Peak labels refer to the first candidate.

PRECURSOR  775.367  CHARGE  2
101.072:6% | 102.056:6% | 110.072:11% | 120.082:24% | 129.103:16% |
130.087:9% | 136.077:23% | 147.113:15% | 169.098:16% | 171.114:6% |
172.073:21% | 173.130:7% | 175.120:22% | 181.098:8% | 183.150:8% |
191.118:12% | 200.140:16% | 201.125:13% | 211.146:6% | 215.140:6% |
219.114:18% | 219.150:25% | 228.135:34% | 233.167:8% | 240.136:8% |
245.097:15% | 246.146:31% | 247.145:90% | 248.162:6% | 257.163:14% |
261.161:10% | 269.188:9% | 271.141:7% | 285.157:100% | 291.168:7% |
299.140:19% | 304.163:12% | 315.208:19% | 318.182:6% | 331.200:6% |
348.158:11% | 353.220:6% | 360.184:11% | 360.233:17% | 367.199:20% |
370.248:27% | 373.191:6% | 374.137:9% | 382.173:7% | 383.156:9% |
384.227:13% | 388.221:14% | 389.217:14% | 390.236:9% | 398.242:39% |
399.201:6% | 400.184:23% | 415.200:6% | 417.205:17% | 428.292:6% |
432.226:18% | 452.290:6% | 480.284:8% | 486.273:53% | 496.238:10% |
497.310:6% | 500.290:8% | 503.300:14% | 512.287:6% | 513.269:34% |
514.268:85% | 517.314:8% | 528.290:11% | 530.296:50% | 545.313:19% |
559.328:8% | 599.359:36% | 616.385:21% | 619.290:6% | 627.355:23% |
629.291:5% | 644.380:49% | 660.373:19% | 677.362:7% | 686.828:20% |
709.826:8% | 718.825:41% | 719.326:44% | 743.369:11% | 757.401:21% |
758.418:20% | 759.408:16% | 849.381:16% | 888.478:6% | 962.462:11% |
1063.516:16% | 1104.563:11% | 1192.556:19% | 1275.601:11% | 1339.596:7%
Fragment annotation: 175.12 y1, 304.16 y2, 619.29 y4, 849.38 y6, 962.46 y7, 1063.52 y8, 1192.56 y9, 1339.60 y10, 718.83 y11++, 211.15 b2, 415.20 y3-H2O, 1275.60 y10-CH4SO, 686.83 y11-CH4SO++, 709.83 y11-H2O++, 183.15 a2, 743.37 precursor-CH4SO++, 102.06 E immonium, 719.33 y11++ isotope
Matches:
* IPM[+15.9949]ETLETWEER	90%
Modifications: oxidation on M3
Elemental formula: C67H104N16O24S
Calculated mass: 1548.7130 Da
Share of listed intensity explained: 15%
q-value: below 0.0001
Source protein: R3H domain-containing protein 4 (R3HDM4, Q96D70)
Residues: 185-196
Residues the ladder does not order: E7-T8, W9-E10

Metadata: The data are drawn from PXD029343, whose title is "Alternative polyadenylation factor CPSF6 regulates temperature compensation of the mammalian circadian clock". Material from Homo sapiens was analysed. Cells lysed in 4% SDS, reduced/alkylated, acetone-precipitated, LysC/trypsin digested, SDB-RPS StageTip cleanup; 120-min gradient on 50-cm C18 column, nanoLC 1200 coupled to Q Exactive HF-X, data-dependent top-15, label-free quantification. Conditions of this sample: strain: U-2 OS; material: cells. Cleaved with trypsin. The peptide ions were fragmented by HCD.